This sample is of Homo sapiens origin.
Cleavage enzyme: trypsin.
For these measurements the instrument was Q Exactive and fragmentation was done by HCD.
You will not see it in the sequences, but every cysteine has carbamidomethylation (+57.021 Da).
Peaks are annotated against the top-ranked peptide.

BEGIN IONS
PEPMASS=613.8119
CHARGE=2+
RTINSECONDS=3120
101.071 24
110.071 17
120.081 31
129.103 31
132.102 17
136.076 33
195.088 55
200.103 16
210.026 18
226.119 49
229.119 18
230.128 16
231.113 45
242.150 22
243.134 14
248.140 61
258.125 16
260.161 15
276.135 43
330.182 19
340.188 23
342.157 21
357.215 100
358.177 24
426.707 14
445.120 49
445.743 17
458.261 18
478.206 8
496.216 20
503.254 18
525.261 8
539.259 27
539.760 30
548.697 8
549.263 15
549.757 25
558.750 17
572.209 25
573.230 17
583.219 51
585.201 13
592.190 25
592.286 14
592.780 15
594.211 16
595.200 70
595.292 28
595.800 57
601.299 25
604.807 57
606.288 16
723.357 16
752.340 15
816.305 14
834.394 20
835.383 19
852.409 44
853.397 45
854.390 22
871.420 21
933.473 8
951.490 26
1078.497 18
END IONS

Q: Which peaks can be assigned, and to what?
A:
132.102,y1+
260.161,y2+
357.215,y3+
458.261,y4+
951.490,y8+
276.135,b2+
242.150,y2-H2O+
243.134,y2-NH3+
340.188,y3-NH3+
933.473,y8-H2O+
258.125,b2-H2O+
358.177,b3-NH3+
752.340,b6-NH3+
1078.497,b9-NH3+
539.259,b9-H2O++
101.071,a1+
248.140,a2+
604.807,precursor-H2O++
226.119,int. PQ
229.119,int. VE
496.216,int. EQHT
110.071,imm. H
120.081,imm. F
539.760,b9-H2O++ isotope

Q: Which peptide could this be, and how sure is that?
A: QFVEQHTPQL
Posterior probability: 99%

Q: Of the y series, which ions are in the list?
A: y1, y2, y3, y4 and y8.

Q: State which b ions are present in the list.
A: b2.